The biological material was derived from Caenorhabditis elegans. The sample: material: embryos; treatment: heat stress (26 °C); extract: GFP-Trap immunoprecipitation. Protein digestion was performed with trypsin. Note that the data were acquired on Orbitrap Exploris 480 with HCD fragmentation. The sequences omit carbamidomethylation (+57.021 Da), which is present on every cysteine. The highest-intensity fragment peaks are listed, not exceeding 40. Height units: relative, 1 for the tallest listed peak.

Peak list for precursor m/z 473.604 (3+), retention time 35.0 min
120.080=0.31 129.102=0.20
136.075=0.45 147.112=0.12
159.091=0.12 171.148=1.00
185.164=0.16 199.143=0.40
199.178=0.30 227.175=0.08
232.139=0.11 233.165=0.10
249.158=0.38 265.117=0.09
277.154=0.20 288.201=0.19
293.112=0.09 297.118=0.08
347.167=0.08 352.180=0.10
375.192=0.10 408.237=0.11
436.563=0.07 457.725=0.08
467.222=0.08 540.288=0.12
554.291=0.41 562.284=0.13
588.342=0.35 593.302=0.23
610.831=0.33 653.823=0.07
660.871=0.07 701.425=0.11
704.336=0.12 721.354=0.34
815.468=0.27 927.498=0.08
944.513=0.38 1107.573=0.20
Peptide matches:
1. VVIYENIDGLRK - 99%
Calculated mass: 1417.7929 Da | Matched intensity: 62% | Cleavages seen: 7 of 11 | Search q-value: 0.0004 | From protein: Nucleoporin SEH1 (npp-18, O45933) | Observed mass: 1417.790 Da
Matched peaks: 129.102 is y1-H2O | 136.075 is Imm-Y | 147.112 is y1 | 171.148 is a2 | 199.143 is b2 | 249.158 is internal IY-CO | 265.117 is internal YE-CO | 277.154 is internal IY | 293.112 is internal YE | 408.237 is y7++ | 554.291 is y9++ | 588.342 is y5 | 610.831 is y10++ | 701.425 is y6 | 815.468 is y7 | 944.513 is y8 | 1107.573 is y9